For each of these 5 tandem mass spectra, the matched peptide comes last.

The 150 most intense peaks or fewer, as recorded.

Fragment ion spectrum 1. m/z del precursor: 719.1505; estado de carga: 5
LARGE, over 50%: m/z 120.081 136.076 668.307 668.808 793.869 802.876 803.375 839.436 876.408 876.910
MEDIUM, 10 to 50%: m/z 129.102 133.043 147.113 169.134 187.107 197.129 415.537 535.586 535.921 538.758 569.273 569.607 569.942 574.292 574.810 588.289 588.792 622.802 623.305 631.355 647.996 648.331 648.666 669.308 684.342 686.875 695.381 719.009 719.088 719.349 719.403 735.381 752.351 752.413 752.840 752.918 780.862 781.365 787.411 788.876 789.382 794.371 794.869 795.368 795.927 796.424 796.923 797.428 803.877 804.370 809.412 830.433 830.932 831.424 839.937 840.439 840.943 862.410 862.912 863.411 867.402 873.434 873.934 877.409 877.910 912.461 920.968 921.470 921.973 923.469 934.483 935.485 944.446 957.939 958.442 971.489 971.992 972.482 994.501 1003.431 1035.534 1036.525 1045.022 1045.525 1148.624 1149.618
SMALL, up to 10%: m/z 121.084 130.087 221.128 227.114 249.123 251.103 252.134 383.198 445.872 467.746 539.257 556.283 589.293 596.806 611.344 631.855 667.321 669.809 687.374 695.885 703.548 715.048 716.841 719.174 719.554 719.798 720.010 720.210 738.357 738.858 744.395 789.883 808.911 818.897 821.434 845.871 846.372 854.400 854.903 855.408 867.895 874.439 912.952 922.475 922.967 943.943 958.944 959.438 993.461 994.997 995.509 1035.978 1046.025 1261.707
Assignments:
  120.081 imm F
  121.084 imm F isotope
  129.102 y1-H2O
  130.087 y1-NH3
  133.043 imm C(cam)
  136.076 imm Y
  147.113 y1
  221.128 internal TF-CO
  249.123 internal TF
  251.103 internal YS
  445.872 b10 3+
  467.746 y8 2+
  535.586 b13 3+
  535.921 b13 3+ isotope
  538.758 b8 2+
  539.257 b8 2+ isotope
  556.283 y5
  574.810 y10 2+
  588.289 b9 2+
  588.792 b9 2+ isotope
  589.293 b9 2+ 2nd isotope
  631.355 y11 2+
  631.855 y11 2+ isotope
  667.321 y6-NH3
  668.307 b10 2+
  668.808 b10 2+ isotope
  669.308 b10 2+ 2nd isotope
  669.809 b10 2+ 3rd isotope
  684.342 y6
  686.875 y12-NH3 2+
  687.374 y12-NH3 2+ isotope
  695.381 y12 2+
  695.885 y12 2+ isotope
  716.841 b11 2+
  752.351 b12 2+
  752.413 y13 2+
  752.918 y13 2+ isotope
  787.411 y14-NH3 2+
  793.869 b13-H2O 2+
  794.371 b13-H2O 2+ isotope
  794.869 b13-H2O 2+ 2nd isotope
  795.368 b13-H2O 2+ 3rd isotope
  795.927 y14 2+
  796.424 y14 2+ isotope
  796.923 y14 2+ 2nd isotope
  797.428 y14 2+ 3rd isotope
  802.876 b13 2+
  803.375 b13 2+ isotope
  803.877 b13 2+ 2nd isotope
  830.433 y15-H2O 2+
  830.932 y15-H2O 2+ isotope
  839.436 y15 2+
  839.937 y15 2+ isotope
  840.439 y15 2+ 2nd isotope
  840.943 y15 2+ 3rd isotope
  867.402 b14-H2O 2+
  876.408 b14 2+
  876.910 b14 2+ isotope
  877.409 b14 2+ 2nd isotope
  877.910 b14 2+ 3rd isotope
  912.461 y16-NH3 2+
  920.968 y16 2+
  921.470 y16 2+ isotope
  921.973 y16 2+ 2nd isotope
  922.475 y16 2+ 3rd isotope
  934.483 y8
  935.485 y8 isotope
  944.446 b7-H2O
  957.939 b15 2+
  958.442 b15 2+ isotope
  958.944 b15 2+ 2nd isotope
  959.438 b15 2+ 3rd isotope
  994.501 y17 2+
  994.997 y17 2+ isotope
  1035.534 y9
  1035.978 b17-H2O 2+
  1045.022 y18 2+
  1045.525 y18 2+ isotope
  1046.025 y18 2+ 2nd isotope
  1148.624 y10
  1149.618 y10 isotope
  1261.707 y11
Proposed peptide: DIRNFRC[Carbamidomethyl]NVC[Carbamidomethyl]PATFYSSNQLLTHIQNTGHK - 99%
Mods: carbamidomethylation on C7 and carbamidomethylation on C10 | Error: -2.7 ppm | Observed mass: 3590.716 Da | Order not shown by the fragments: D1-N8, H23-I24, N26-H29

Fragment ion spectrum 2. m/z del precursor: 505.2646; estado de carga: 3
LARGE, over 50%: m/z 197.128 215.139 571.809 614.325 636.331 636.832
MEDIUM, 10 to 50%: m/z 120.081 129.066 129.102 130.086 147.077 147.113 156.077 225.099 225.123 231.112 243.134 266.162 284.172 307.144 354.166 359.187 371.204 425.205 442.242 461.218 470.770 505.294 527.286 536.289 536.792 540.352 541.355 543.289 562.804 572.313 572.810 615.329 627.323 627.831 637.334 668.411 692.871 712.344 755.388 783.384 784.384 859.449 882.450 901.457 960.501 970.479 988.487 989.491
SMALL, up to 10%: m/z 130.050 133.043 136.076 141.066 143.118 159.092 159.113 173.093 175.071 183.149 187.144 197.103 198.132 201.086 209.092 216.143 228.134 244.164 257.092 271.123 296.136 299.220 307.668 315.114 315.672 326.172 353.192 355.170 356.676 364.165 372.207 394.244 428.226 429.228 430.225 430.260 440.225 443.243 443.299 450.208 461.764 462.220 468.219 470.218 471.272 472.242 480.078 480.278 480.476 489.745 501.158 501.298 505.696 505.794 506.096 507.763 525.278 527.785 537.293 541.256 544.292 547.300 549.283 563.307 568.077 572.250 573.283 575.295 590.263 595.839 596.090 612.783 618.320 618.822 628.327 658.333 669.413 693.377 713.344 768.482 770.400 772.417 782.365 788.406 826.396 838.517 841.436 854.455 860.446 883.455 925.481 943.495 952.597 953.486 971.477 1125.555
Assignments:
  129.102 y1-H2O
  130.086 y1-NH3
  147.113 y1
  173.093 internal AT
  197.103 internal SH-CO
  201.086 internal EA
  215.139 a2
  216.143 a2 isotope
  225.099 internal SH
  225.123 b2-H2O
  243.134 b2
  266.162 y2-H2O
  284.172 y2
  296.136 internal ASH
  307.668 y6 2+
  353.192 y3-H2O
  354.166 b3-H2O
  355.170 b3-H2O isotope
  356.676 b6-H2O 2+
  359.187 internal AMR
  371.204 y3
  372.207 y3 isotope
  425.205 b4-H2O
  430.225 internal AMRA
  442.242 y4
  443.243 y4 isotope
  461.764 y9-H2O 2+
  470.770 y9 2+
  471.272 y9 2+ isotope
  525.278 y5-H2O
  527.286 y10-H2O 2+
  527.785 y10-H2O 2+ isotope
  536.289 y10 2+
  536.792 y10 2+ isotope
  537.293 y10 2+ 2nd isotope
  543.289 y5
  544.292 y5 isotope
  562.804 y11-H2O 2+
  563.307 y11-H2O 2+ isotope
  571.809 y11 2+
  572.313 y11 2+ isotope
  572.810 y11 2+ 2nd isotope
  614.325 y6
  615.329 y6 isotope
  627.323 y12-H2O 2+
  627.831 y12-H2O 2+ isotope
  628.327 y12-H2O 2+ 2nd isotope
  636.331 y12 2+
  636.832 y12 2+ isotope
  637.334 y12 2+ 2nd isotope
  692.871 y13 2+
  693.377 y13 2+ isotope
  712.344 b6-H2O
  713.344 b6-H2O isotope
  783.384 b7-H2O
  784.384 b7-H2O isotope
  882.450 b8-H2O
  883.455 b8-H2O isotope
  953.486 b9-H2O
Proposed peptide: ELEAMRAVATASHK - 99%
Mods: none | Error: +0.1 ppm | Observed mass: 1512.772 Da | Order not shown by the fragments: R6-V8

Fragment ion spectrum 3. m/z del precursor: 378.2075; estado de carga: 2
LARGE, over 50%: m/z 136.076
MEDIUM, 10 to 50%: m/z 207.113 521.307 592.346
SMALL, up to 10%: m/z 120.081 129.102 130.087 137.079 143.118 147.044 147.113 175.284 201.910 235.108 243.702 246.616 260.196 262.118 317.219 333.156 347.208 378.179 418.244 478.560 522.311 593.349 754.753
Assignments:
  120.081 imm F
  129.102 y1-H2O
  130.087 y1-NH3
  136.076 imm Y
  137.079 imm Y isotope
  147.113 y1
  207.113 a2
  235.108 b2
  260.196 y2
  262.118 internal GFG
  317.219 y3
  333.156 internal AGFG
  521.307 y5
  522.311 y5 isotope
  592.346 y6
  593.349 y6 isotope
Proposed peptide: YAGFGIK - 99%
Mods: none | Error: -1.2 ppm | Observed mass: 754.400 Da | Order not shown by the fragments: G3-F4

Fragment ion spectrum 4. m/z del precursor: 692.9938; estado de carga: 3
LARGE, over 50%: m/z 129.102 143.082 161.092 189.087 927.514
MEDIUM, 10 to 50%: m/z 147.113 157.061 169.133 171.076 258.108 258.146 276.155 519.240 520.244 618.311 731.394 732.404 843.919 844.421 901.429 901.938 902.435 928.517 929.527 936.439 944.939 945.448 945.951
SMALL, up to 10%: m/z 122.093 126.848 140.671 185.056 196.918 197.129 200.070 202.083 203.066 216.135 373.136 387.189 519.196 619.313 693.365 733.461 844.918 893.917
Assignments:
  129.102 y1-H2O
  147.113 y1
  161.092 a2
  169.133 internal PV-CO
  171.076 b2-H2O
  185.056 internal SD-H2O
  189.087 b2
  197.129 internal PV
  202.083 internal SN
  203.066 internal SD
  216.135 internal SK
  258.108 b3-H2O
  258.146 y2-H2O
  276.155 y2
  373.136 b4-H2O
  387.189 y3-H2O
  519.240 y4
  520.244 y4 isotope
  618.311 y5
  619.313 y5 isotope
  731.394 y6
  732.404 y6 isotope
  843.919 y15 2+
  844.421 y15 2+ isotope
  844.918 y15 2+ 2nd isotope
  927.514 y8
  928.517 y8 isotope
  929.527 y8 2nd isotope
  936.439 y17-NH3 2+
  944.939 y17 2+
  945.448 y17 2+ isotope
  945.951 y17 2+ 2nd isotope
Proposed peptide: STSDSNNNDSKPVLVNEEK - 90%
Mods: none | Error: -0.6 ppm | Observed mass: 2075.960 Da | Order not shown by the fragments: S1-T2, S3-D4, S5-K11, P12-V13, N16-E17

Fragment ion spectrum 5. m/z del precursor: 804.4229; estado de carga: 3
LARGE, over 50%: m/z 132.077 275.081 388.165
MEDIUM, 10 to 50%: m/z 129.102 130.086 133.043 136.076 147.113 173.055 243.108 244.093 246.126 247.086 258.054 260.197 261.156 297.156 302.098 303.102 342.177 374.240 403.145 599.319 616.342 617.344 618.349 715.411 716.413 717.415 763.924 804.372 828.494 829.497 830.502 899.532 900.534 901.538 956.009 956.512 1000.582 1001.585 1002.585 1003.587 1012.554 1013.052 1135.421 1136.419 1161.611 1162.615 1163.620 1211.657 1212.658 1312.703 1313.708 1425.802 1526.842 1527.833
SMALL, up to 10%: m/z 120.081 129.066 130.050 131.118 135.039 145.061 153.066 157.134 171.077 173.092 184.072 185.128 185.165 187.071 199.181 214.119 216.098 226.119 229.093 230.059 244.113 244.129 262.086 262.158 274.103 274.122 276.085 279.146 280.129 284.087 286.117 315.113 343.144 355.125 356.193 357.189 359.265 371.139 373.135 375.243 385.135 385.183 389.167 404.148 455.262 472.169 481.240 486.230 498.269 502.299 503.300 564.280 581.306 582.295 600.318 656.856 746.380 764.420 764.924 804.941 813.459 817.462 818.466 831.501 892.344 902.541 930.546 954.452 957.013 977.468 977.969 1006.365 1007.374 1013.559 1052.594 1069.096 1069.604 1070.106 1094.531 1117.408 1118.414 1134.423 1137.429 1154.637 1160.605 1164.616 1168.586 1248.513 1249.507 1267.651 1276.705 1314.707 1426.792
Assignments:
  129.102 y1-H2O
  130.086 y1-NH3
  133.043 imm C(cam)
  147.113 y1
  247.086 a2
  258.054 b2-NH3
  260.197 y2
  275.081 b2
  276.085 b2 isotope
  286.117 internal GNN
  359.265 y3
  371.139 b3-NH3
  385.183 internal GNNV
  388.165 b3
  389.167 b3 isotope
  656.856 y12 2+
  763.924 y14 2+
  764.420 y14 2+ isotope
  764.924 y14 2+ 2nd isotope
  813.459 y15 2+
  817.462 y7
  818.466 y7 isotope
  930.546 y8
  956.009 y18 2+
  956.512 y18 2+ isotope
  957.013 y18 2+ 2nd isotope
  977.468 b18 2+
  977.969 b18 2+ isotope
  1012.554 y19 2+
  1013.052 y19 2+ isotope
  1013.559 y19 2+ 2nd isotope
  1069.096 y20 2+
  1069.604 y20 2+ isotope
  1070.106 y20 2+ 2nd isotope
  1154.637 y10
  1211.657 y11
  1212.658 y11 isotope
  1312.703 y12
  1313.708 y12 isotope
  1314.707 y12 2nd isotope
  1425.802 y13
  1526.842 y14
  1527.833 y14 isotope
Proposed peptide: NC[Carbamidomethyl]IIGNNVTITGSHIMNNVVIK - 99%
Mods: carbamidomethylation on C2 | Error: +0.3 ppm | Observed mass: 2410.247 Da | Order not shown by the fragments: N1-C2, G5-N7, S13-H14, M16-N18

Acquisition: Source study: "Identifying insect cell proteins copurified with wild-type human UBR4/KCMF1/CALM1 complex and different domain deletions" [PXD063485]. Species: Trichoplusia ni. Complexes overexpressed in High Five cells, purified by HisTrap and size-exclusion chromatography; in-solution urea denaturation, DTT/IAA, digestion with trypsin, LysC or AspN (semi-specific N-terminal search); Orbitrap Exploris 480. Sample details: strain: High Five cells; material: purified recombinant human UBR4/KCMF1/CALM1 complex with copurified insect proteins; extract: HisTrap affinity and size-exclusion purification. Digestion of the proteins employed trypsin. Fragmentation by HCD; spectra measured on Orbitrap Exploris 480.